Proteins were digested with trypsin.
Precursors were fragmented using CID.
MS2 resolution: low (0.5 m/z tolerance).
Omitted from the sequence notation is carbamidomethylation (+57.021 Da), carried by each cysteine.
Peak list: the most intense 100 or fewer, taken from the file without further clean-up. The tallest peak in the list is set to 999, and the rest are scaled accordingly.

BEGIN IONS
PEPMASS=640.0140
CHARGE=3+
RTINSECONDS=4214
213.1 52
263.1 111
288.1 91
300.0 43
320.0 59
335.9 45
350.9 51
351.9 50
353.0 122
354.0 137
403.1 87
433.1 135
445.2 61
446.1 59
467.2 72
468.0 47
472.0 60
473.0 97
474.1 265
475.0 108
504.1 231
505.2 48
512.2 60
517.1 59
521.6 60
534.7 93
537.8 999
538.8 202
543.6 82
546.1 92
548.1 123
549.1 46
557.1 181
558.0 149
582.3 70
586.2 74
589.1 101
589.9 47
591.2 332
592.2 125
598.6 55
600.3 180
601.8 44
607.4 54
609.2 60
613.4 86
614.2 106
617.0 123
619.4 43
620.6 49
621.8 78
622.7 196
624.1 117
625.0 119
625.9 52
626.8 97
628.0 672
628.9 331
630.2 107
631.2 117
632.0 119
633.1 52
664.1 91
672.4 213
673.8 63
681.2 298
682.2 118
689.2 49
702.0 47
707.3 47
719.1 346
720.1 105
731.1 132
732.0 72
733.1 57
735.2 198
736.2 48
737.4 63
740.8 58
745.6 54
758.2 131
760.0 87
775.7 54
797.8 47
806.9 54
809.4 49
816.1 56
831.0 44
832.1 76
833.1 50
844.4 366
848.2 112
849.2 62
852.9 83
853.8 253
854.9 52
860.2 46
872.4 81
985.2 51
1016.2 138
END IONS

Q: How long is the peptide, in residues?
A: The peptide has 18 residues.

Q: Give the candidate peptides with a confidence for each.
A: VLSGSLPSPFTISQTDLR
Assignment confidence: firm, 99%

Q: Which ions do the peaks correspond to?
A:
| m/z | ion |
|---|---|
| 288.1 | y2 |
| 300.0 | b3 |
| 403.1 | y3 |
| 504.1 | y4 |
| 505.2 | y4 13C |
| 534.7 | b11-18^2+ |
| 543.6 | b11^2+ |
| 557.1 | b6 |
| 589.1 | y10^2+ |
| 591.2 | b12-18^2+ |
| 600.3 | b12^2+ |
| 614.2 | y5-18 |
| 632.0 | y5 |
| 633.1 | y5 13C |
| 681.2 | y12^2+ |
| 719.1 | y6 |
| 720.1 | y6 13C |
| 758.2 | b15^2+ |
| 844.4 | y16-18^2+ |
| 853.8 | y16^2+ |
| 872.4 | b17^2+ |
| 985.2 | b10 |

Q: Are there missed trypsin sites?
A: It has none.

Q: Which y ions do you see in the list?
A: y2, y3, y4, y5, y6, y10, y12 and y16.

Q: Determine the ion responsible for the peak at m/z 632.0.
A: The identity of the m/z 632.0 peak is y5: the last 5 residues (QTDLR), charge 1+.